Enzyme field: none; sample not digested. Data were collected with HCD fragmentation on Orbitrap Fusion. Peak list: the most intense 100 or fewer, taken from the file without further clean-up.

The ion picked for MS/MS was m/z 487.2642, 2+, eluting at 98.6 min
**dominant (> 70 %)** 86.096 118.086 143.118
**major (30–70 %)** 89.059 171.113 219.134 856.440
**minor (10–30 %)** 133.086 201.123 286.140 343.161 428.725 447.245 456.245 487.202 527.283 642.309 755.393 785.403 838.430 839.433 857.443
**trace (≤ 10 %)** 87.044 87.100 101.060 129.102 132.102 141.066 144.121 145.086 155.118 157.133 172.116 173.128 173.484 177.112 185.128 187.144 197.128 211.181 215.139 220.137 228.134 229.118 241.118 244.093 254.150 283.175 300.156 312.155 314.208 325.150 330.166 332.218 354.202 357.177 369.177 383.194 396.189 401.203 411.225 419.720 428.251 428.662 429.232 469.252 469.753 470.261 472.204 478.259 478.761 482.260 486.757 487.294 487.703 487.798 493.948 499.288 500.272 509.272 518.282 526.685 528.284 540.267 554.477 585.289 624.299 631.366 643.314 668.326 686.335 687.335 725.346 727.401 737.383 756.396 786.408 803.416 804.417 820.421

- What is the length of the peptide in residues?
  The peptide has 10 residues.

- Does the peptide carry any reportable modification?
  No reportable modification.

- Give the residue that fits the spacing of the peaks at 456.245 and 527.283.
  The gap equals 71.038 and corresponds to alanine (A), which has a residue mass of 71.037.

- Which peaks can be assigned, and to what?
  118.086 = y1 +V | 219.134 = y2 +T | 332.218 = y3 +L | 447.245 = y4 +D | 518.282 = y5 +A | 631.366 = y6 +L | 803.416 = y8 +GD | 171.113 = b2 +GL | 228.134 = b3 +G | 343.161 = b4 +D | 456.245 = b5 +L | 527.283 = b6 +A | 642.309 = b7 +D | 755.393 = b8 +L | 856.440 = b9 +T | 201.123 = y2-H2O | 314.208 = y3-H2O | 429.232 = y4-H2O | 500.272 = y5-H2O | 785.403 = y8-H2O | 325.150 = b4-H2O | 509.272 = b6-H2O | 624.299 = b7-H2O | 737.383 = b8-H2O | 838.430 = b9-H2O | 143.118 = a2 | 428.251 = a5 | 499.288 = a6 | 727.401 = a8 | 478.259 = parent-H2O++ | 157.133 = LA-CO internal | 185.128 = LA internal | 187.144 = LT-CO internal | 197.128 = LT-H2O internal | 215.139 = LT internal | 229.118 = DL internal | 286.140 = LGD internal | 300.156 = DLA internal | 312.155 = DLT-H2O internal | 330.166 = DLT internal | 357.177 = GDLA internal | 401.203 = ADLT internal | 86.096 = imm. L/I | 87.100 = imm. L/I isotope | 144.121 = a2 isotope | 172.116 = b2 isotope | 220.137 = y2 isotope | 478.761 = parent-H2O++ isotope | 528.284 = b6 isotope | 643.314 = b7 isotope | 756.396 = b8 isotope | 786.408 = y8-H2O isotope | 804.417 = y8 isotope | 839.433 = b9-H2O isotope | 857.443 = b9 isotope

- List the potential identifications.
  GLGDLADLTV
Estimated confidence: 99%